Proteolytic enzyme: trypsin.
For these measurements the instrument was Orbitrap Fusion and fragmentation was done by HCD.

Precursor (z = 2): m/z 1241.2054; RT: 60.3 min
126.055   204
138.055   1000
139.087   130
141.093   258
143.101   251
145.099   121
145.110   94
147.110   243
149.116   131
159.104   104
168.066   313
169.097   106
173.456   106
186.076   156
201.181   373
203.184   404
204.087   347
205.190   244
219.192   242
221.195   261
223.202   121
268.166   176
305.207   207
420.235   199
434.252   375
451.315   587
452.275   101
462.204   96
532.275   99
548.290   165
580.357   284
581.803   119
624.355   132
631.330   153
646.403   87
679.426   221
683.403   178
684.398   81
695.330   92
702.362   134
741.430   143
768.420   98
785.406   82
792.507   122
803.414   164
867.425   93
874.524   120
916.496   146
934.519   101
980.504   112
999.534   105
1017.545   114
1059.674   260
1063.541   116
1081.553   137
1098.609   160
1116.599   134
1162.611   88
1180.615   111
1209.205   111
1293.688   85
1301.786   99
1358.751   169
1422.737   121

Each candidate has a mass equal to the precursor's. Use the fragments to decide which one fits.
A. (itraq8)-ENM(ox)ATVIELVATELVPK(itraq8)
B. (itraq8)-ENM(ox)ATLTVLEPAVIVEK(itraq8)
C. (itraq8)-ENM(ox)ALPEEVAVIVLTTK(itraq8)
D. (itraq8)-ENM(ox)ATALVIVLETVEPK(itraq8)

B
b and y ions matched: 5 for A, 15 for B, 4 for C and 5 for D.

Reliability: 0.99
What each peak is: 268.166 = internal-PAV; 434.252 = b1; 451.315 = y1; 548.290 = b2; 580.357 = y2; 631.330 = b3-CH4SO; 679.426 = y3; 695.330 = b3; 792.507 = y4; 803.414 = b5-CH4SO; 867.425 = b5; 916.496 = b6-CH4SO; 980.504 = b6; 1017.545 = b7-CH4SO; 1059.674 = y7; 1063.541 = b7-H2O; 1081.553 = b7; 1162.611 = b8-H2O; 1180.615 = b8; 1209.205 = prec-CH4SO 2+; 1293.688 = b9; 1301.786 = y9; 1422.737 = b10